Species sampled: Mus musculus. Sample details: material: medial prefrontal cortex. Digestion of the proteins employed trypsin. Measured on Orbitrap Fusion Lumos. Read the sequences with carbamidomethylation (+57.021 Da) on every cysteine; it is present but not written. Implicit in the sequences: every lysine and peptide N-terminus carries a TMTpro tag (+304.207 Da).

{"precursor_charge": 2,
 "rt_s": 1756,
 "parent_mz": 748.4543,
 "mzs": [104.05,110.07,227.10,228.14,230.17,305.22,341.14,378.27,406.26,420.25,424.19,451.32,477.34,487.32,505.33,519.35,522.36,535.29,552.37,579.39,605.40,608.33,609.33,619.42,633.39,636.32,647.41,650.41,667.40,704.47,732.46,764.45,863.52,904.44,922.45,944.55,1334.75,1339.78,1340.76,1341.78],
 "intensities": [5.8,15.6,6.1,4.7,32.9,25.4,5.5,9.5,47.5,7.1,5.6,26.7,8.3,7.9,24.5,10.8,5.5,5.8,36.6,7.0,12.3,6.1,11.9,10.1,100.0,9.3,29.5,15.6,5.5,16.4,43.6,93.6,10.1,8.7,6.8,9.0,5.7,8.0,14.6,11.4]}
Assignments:
* 451.32 = y1
* 552.37 = y2
* 667.40 = y3
* 764.45 = y4
* 863.52 = y5
* 406.26 = b1
* 505.33 = b2
* 633.39 = b3
* 732.46 = b4
* 944.55 = b6
* 487.32 = b2-H2O
* 378.27 = a1
* 477.34 = a2
* 605.40 = a3
* 704.47 = a4
* 228.14 = int VQ
* 305.22 = intact tag
Rank 1: TVQVPDTK [confident]
Modifications: only the fixed ones
Formula: C54[13C]14H116N12[15N]4O20
Precursor error: +2.5 ppm
Cleavages seen: 7 of 7
From protein: Brefeldin A-inhibited guanine nucleotide-exchange protein 3 (Arfgef3, Q3UGY8)
Residues: 1742-1749
Observed mass: 1494.894 Da